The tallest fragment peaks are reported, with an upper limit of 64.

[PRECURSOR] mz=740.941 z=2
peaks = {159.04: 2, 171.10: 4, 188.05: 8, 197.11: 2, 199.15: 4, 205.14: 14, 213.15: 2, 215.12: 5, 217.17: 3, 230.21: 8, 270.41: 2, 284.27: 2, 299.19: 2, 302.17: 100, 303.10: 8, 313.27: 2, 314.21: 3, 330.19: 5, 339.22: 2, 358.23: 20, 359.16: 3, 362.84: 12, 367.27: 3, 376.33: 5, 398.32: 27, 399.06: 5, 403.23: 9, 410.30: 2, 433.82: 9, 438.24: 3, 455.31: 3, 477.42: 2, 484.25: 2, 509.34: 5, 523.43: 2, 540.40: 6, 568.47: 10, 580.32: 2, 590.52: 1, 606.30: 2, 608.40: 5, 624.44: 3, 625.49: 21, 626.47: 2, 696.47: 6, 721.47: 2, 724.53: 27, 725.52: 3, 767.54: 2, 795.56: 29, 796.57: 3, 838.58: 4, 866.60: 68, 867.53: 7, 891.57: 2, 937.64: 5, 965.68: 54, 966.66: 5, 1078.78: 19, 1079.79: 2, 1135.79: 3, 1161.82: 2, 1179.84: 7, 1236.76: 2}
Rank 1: (+229.16)-QPIGVAAVITPW
Probability correct: 0.99
Formula: C68[13C]4H114N15[15N]O17
Theoretical neutral mass: 1479.8652 Da
Explained intensity: 73%
Bonds covered: 11 of 11
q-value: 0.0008
Source protein: Succinate-semialdehyde dehydrogenase, mitochondrial (ALDH5A1, P51649)
Order taken from the database: none
Fragment annotation:
| m/z | ion |
|---|---|
| 205.14 | y1 |
| 302.17 | y2 |
| 358.23 | b1 |
| 359.16 | b1 13C |
| 403.23 | y3 |
| 438.24 | b2-NH3 |
| 455.31 | b2 |
| 540.40 | a3 |
| 568.47 | b3 |
| 608.40 | b4-NH3 |
| 625.49 | b4 |
| 626.47 | b4 13C |
| 696.47 | a5 |
| 724.53 | b5 |
| 725.52 | b5 13C |
| 795.56 | b6 |
| 796.57 | b6 13C |
| 866.60 | b7 |
| 867.53 | b7 13C |
| 937.64 | a8 |
| 965.68 | b8 |
| 966.66 | b8 13C |
| 1078.78 | b9 |
| 1079.79 | b9 13C |
| 1161.82 | b10-H2O |
| 1179.84 | b10 |

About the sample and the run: The sample was sourced from Homo sapiens. The digestion used trypsin. How were the spectra acquired? On Orbitrap Fusion, using HCD. Fragment tolerance: 0.5 m/z.